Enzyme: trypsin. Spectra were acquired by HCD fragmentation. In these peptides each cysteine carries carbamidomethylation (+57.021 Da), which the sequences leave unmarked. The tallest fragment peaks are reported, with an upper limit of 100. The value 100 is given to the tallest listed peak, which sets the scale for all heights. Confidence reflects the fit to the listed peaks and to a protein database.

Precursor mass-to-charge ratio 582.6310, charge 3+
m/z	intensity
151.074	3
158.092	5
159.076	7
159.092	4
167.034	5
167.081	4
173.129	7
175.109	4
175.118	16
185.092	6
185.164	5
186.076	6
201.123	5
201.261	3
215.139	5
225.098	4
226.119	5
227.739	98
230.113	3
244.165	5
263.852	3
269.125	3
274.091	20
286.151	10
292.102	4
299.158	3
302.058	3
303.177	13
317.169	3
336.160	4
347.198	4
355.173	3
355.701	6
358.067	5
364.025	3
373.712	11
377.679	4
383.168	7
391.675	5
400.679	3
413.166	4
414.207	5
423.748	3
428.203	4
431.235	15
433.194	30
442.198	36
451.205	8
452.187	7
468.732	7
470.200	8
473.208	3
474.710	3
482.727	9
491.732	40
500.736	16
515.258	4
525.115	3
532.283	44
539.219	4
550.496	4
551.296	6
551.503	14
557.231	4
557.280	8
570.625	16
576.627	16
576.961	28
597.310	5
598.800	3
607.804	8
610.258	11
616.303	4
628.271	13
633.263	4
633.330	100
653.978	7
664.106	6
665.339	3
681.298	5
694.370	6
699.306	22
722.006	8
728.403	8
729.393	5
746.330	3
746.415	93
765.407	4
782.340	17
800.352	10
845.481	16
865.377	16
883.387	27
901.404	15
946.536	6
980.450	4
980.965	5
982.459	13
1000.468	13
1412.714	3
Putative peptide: SASHSSAATTVLTTQQR
Match probability: 99%
Competing matches: none in contention
Mods: none | Formula: C70H120N24O28 | Calculated monoisotopic mass: 1744.8704 Da | Precursor error: +0.4 ppm | Matched intensity: 66% | Precursor neutral mass: 1744.871 Da | Residues the ladder does not order: S1-A2, S3-H4
Peak annotations: 158.09 -> y1-NH3, 159.08 -> b2, 173.13 -> int. TV-CO, 175.12 -> y1, 201.12 -> int. TV, 215.14 -> int. LT, 225.10 -> int. SH, 230.11 -> int. TQ, 286.15 -> y2-NH3, 303.18 -> y2, 317.17 -> y5++, 355.17 -> a4, 373.71 -> y6++, 383.17 -> b4, 391.68 -> b9-H2O++, 400.68 -> b9++, 414.21 -> y3-NH3, 431.24 -> y3, 442.20 -> b10-H2O++, 451.21 -> b10++, 452.19 -> b5-H2O, 470.20 -> b5, 491.73 -> b11-H2O++, 500.74 -> b11++, 515.26 -> y4-NH3, 532.28 -> y4, 539.22 -> b6-H2O, 551.30 -> y10-NH3++, 557.23 -> b6, 557.28 -> b12++, 576.63 -> p-H2O+++, 576.96 -> p-H2O+++ M+1, 598.80 -> b13-H2O++, 607.80 -> b13++, 610.26 -> b7-H2O, 616.30 -> y5-NH3, 628.27 -> b7, 633.33 -> y5, 681.30 -> b8-H2O, 699.31 -> b8, 728.40 -> y6-H2O, 729.39 -> y6-NH3, 746.42 -> y6, 782.34 -> b9-H2O, 800.35 -> b9, 845.48 -> y7, 883.39 -> b10-H2O, 901.40 -> b10, 946.54 -> y8, 982.46 -> b11-H2O, 1000.47 -> b11